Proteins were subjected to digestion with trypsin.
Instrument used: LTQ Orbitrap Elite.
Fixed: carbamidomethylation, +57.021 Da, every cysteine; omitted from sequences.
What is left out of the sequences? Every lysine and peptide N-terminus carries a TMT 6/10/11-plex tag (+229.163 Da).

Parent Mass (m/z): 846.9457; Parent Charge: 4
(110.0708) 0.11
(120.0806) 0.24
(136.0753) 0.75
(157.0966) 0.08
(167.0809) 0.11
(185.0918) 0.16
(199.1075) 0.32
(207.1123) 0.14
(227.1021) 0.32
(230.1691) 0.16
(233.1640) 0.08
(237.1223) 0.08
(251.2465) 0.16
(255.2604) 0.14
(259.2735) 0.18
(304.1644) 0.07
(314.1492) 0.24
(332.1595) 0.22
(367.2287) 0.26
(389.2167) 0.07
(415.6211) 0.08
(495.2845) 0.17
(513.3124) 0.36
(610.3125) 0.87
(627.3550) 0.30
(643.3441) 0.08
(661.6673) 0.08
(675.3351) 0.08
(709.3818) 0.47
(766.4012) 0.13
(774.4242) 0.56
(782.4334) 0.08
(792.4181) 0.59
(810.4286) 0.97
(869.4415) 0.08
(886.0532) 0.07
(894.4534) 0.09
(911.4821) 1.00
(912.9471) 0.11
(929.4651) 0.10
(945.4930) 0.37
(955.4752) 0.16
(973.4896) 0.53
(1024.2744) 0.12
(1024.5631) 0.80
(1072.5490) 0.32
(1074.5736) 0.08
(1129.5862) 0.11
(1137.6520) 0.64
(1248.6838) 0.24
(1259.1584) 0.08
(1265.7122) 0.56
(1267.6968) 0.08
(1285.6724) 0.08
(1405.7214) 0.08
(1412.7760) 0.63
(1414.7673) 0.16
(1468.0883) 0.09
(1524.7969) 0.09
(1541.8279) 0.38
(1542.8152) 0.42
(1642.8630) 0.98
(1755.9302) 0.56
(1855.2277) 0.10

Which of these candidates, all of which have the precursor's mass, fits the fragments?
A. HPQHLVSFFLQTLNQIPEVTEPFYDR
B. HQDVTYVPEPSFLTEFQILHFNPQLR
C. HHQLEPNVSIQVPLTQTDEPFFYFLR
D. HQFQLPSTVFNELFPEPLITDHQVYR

B, namely HQDVTYVPEPSFLTEFQILHFNPQLR. b and y ion matches: 2 for A, 17 for B, 1 for C and 5 for D.

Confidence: 99%
Fragment matches:
- 911.4821: y7+
- 1642.8630: y13+
- 810.4286: b5+
- 610.3125: b3+
- 1024.5631: y8+
- 136.0753: imm Y
- 1137.6520: y9+
- 1412.7760: y11+
- 792.4181: b5-H2O+
- 774.4242: y6+
- 1265.7122: y10+
- 973.4896: b6+
- 709.3818: b4+
- 1541.8279: y12+
- 945.4930: a6+
- 513.3124: y4+
- 227.1021: int(PE)
- 199.1075: int(PE-CO)
- 1072.5490: b7+
- 627.3550: y5+
- 367.2287: b1+
- 1248.6838: y10-NH3+
- 120.0806: imm F
- 314.1492: int(PSF-H2O)
- 332.1595: int(PSF)
- 495.2845: b2+
- 185.0918: int(PS)
- 230.1691: intact tag
- 955.4752: b6-H2O+
- 167.0809: int(PS-H2O)
- 110.0708: imm H
- 1524.7969: y12-NH3+
- 894.4534: y7-NH3+
- 782.4334: a5+
- 675.3351: int(PSFLTE)
- 157.0966: int(PS-CO)
- 389.2167: int(FQI)